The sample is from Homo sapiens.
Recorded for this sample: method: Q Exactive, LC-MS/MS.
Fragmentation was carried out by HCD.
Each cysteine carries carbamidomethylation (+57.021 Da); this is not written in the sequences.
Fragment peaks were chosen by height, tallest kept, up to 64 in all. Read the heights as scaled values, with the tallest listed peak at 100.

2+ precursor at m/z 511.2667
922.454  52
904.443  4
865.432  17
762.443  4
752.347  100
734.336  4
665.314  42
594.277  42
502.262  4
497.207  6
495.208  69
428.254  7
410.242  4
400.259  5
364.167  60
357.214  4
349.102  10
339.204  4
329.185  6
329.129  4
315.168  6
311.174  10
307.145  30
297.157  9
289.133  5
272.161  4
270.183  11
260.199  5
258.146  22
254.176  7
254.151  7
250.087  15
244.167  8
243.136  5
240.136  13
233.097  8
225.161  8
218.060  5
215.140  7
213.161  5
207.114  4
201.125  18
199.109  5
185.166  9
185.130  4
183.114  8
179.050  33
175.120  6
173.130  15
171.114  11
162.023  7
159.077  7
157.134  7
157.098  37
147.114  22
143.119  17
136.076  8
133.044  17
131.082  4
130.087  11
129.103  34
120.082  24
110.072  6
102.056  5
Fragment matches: 147.114 = y1, 307.145 = y2, 364.167 = y3, 495.208 = y4, 594.277 = y5, 665.314 = y6, 752.347 = y7, 865.432 = y8, 922.454 = y9, 157.098 = b2, 270.183 = b3, 357.214 = b4, 428.254 = b5, 130.087 = y1-NH3, 289.133 = y2-H2O, 734.336 = y7-H2O, 904.443 = y9-H2O, 339.204 = b4-H2O, 410.242 = b5-H2O, 129.103 = a2, 400.259 = a5, 502.262 = precursor-H2O++, 131.082 = internal SA-CO, 143.119 = internal GL-CO, 159.077 = internal SA, 171.114 = internal GL, 173.130 = internal LS-CO, 183.114 = internal LS-H2O, 201.125 = internal LS, 218.060 = internal GC, 240.136 = internal GLS-H2O, 254.151 = internal LSA-H2O, 258.146 = internal GLS, 272.161 = internal LSA, 329.185 = internal GLSA, 349.102 = internal MGC, 133.044 = immonium C(cam)
First choice: VGLSAVMGCK, very strong
Elemental formula: C42H76N12O13S2 | Error: +9.0 ppm | Matched intensity: 76% | Cleavages seen: 9 of 9 | Precursor neutral mass: 1020.519 Da | Order not shown by the fragments: none